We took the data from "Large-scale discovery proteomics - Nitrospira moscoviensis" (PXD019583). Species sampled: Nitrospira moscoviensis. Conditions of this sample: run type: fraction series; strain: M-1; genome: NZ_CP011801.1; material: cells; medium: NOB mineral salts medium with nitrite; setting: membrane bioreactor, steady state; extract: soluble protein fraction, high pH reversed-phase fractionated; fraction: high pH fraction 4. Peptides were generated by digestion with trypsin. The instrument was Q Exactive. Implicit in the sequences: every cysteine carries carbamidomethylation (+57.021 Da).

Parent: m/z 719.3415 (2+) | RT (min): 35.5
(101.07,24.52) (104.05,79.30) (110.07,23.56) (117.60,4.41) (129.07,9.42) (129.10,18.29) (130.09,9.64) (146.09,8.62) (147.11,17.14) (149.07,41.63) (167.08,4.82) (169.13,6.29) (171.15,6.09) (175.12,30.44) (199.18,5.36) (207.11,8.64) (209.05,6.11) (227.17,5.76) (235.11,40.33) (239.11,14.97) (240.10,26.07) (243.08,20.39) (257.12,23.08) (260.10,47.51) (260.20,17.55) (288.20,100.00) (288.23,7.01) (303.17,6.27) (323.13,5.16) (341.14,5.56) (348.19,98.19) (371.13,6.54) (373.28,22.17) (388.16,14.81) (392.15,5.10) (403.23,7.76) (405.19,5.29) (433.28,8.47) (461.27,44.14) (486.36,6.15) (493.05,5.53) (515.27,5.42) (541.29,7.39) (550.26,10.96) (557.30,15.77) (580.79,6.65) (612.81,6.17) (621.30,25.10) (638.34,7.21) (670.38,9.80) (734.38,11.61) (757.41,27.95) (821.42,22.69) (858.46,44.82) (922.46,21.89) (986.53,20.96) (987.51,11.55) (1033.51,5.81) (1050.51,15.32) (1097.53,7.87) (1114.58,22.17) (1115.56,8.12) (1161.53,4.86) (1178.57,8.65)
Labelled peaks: {"Imm-Q": 101.07, "Imm-M": 104.05, "y1": 175.12, "b2-17": 243.08, "b2": 260.10, "y2": 288.20, "b3-17": 371.13, "b3": 388.16, "y3": 403.23, "y4": 550.26, "y5-64": 557.30, "y10-18^2": 580.79, "y5": 621.30, "y6": 734.38, "y7-64": 757.41, "y7": 821.42, "y8-64": 858.46, "y8": 922.46, "y9": 1050.51, "y10-64": 1114.58, "y10": 1178.57}
Top candidate: MQQQTSIAM(ox)DIR (confidence 0.99)
Modifications: oxidation on M9
Formula: C57H100N18O21S2
Theoretical neutral mass: 1436.6752 Da
Precursor mass error: -4.7 ppm
Matched intensity: 48%
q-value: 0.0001
From protein: Putative RsbT co-antagonist protein rsbRA (NITMOv2_2687, A0A0K2GE18)
Protein's organism: Nitrospira moscoviensis
Order taken from the database: M1-Q2